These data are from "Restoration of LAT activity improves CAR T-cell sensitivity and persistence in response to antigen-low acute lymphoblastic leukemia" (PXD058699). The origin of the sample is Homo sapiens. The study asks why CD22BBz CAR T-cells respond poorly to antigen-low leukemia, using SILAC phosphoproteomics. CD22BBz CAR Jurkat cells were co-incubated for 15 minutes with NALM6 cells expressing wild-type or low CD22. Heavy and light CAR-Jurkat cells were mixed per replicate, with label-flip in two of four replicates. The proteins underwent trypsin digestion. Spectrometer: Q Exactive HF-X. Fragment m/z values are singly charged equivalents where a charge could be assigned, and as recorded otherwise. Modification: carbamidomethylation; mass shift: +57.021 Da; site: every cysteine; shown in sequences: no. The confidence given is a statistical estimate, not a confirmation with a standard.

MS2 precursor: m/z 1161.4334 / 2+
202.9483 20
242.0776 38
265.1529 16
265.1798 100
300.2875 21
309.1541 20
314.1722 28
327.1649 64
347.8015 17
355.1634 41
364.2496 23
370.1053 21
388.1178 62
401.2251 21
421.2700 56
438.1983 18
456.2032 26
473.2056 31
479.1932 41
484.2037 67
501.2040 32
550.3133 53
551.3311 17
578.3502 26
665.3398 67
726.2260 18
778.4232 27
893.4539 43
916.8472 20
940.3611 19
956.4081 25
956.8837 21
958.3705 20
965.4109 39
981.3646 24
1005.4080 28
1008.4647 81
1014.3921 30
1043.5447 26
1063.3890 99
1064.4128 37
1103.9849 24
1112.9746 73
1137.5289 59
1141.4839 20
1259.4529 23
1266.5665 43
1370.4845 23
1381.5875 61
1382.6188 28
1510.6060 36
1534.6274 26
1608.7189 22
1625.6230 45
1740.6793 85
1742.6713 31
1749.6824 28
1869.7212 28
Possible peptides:
- DGS(ph)LEDDEDEEDDLDEGVGGK(+4)	secure
Modifications: phosphorylation on S3 and a SILAC label on K21; Elemental formula: C87H129[2H]4N22O50P; Monoisotopic mass: 2320.8530 Da; Precursor mass error: -0.3 ppm; Matched intensity: 42%; Cleavages seen: 14 of 20; Precursor neutral mass: 2320.852 Da
Peak identities:
265.1798 y3
1740.6793 y16
1008.4647 y10
484.2037 b5-H3PO4
665.3398 y7
1381.5875 y13
1137.5289 y11
421.2700 y5
550.3133 y6
893.4539 y9
1266.5665 y12
355.1634 b4-H3PO4
242.0776 b3-H3PO4
1510.6060 y14
1869.7212 y17
778.4232 y8
364.2496 y4